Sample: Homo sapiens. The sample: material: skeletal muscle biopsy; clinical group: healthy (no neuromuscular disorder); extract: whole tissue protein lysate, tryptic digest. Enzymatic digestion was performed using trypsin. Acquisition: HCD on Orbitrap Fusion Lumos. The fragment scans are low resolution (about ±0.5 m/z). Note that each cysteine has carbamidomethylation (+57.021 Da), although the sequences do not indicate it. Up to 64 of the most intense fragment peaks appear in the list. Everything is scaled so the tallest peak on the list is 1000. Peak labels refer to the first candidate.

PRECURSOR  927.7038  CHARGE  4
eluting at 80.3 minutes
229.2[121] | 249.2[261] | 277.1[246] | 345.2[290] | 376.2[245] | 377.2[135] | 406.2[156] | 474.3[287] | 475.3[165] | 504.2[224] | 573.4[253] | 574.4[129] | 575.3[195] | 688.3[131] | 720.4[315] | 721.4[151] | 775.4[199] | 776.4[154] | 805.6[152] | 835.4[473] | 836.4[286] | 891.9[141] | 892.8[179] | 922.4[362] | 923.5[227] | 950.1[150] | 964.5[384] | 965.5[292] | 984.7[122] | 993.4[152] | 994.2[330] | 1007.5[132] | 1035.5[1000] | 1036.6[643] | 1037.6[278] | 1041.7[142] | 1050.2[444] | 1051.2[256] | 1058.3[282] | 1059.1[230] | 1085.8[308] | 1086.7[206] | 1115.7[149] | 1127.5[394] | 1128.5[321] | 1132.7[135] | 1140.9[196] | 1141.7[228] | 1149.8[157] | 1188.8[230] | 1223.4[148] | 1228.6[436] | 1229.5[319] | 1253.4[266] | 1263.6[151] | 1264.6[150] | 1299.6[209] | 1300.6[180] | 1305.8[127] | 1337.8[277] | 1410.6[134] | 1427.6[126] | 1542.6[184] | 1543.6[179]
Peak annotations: b(8) at 1035.5, b(8) isotope at 1036.6, y(7) at 835.4, y(18)^2 at 1050.2, y(10) at 1228.6, y(9) at 1127.5, y(8) at 964.5, b(7) at 922.4, y(9) isotope at 1128.5, y(10) isotope at 1229.5, y(6) at 720.4, y(19)^2 at 1085.8, y(8) isotope at 965.5, y(3) at 345.2, y(4) at 474.3, y(7) isotope at 836.4, y(5) at 573.4, b(7) isotope at 923.5, y(11) at 1299.6, b(6) at 775.4, y(13) at 1542.6, y(11) isotope at 1300.6, y(13) isotope at 1543.6, y(20)^2 at 1149.8, y(17)^2 at 993.4, b(13)^2 at 805.6, y(6) isotope at 721.4, b(10) at 1263.6, b(10) isotope at 1264.6, y(16)^2 at 950.1, b(9)-NH3 at 1115.7, y(21)^2 at 1223.4, y(23)^3 at 891.9, b(9) at 1132.7, b(11) or y(12)-NH3 at 1410.6, a(8) at 1007.5, y(12) at 1427.6
Peptide: KIEFEQFLPMM(ox)QAISNNKDQATYEDFVEGLR [80%]; KIEFEQFLPM(ox)MQAISNNKDQATYEDFVEGLR [10%]
Same sequence; the site is what is uncertain.